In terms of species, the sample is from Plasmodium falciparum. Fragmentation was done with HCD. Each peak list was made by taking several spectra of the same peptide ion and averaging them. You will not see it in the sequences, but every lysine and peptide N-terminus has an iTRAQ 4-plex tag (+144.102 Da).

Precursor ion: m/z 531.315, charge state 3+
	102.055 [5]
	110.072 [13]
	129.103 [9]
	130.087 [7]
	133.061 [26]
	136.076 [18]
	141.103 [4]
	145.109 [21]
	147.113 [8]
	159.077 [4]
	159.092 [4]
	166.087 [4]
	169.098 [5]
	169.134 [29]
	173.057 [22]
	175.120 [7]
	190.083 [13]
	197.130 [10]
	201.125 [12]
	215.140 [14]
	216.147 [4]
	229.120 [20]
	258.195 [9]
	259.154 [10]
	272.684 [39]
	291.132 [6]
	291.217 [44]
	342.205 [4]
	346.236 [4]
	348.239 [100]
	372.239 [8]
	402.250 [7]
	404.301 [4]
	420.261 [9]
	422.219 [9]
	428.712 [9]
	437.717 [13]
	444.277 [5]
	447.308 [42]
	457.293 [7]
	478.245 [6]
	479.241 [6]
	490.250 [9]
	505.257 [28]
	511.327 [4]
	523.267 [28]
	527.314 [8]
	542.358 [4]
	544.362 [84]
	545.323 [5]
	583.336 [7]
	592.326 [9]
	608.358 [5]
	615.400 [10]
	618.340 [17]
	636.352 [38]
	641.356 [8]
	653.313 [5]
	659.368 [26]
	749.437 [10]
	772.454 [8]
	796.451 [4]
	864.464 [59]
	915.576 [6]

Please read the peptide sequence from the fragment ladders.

Neutral mass 1590.923 Da (precursor m/z 531.315, 3+).

y ions, from the C-terminus, starting at water plus a proton (19.018):
y1 291.217: +272.199 = K(+144.10)
y2 348.239: +57.022 = G
y3 447.308: +99.069 = V
y4 544.362: +97.054 = P
y5 615.400: +71.038 = A
Mass difference, last y ion to MH+: 976.53 = a gap of unknown composition

From the N-terminus, the b series, with one proton (1.007) as its origin:
b1 259.154: +258.147 = N with the terminal +144.10
b2 422.219: +163.065 = Y
b3 523.267: +101.048 = T
b4 636.352: +113.085 = L/I
b5 749.437: +113.085 = L/I
b6 864.464: +115.027 = D

From b 864.464, y 615.400 and the neutral mass: 113.07 = L/I

Peptide matched to the spectrum: NYTIIDIAPVGK, computed mass 1590.922 Da. The masses do not tell L from I, so that choice is not read from the ladders.

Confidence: high
Peak annotations:
m/z 136.076: imm. Y
m/z 141.103: int AP-CO
m/z 145.109: cleaved tag
m/z 169.098: int AP
m/z 169.134: int PV-CO
m/z 197.130: int PV
m/z 201.125: int ID-CO
m/z 215.140: int TI
m/z 216.147: int TI M+1
m/z 229.120: int ID
m/z 259.154: b1
m/z 272.684: y4 2+
m/z 291.217: y1
m/z 342.205: int IID
m/z 348.239: y2
m/z 422.219: b2
m/z 447.308: y3
m/z 505.257: b3-H2O
m/z 523.267: b3
m/z 544.362: y4
m/z 608.358: a4
m/z 615.400: y5
m/z 618.340: b4-H2O
m/z 636.352: b4
m/z 749.437: b5
m/z 864.464: b6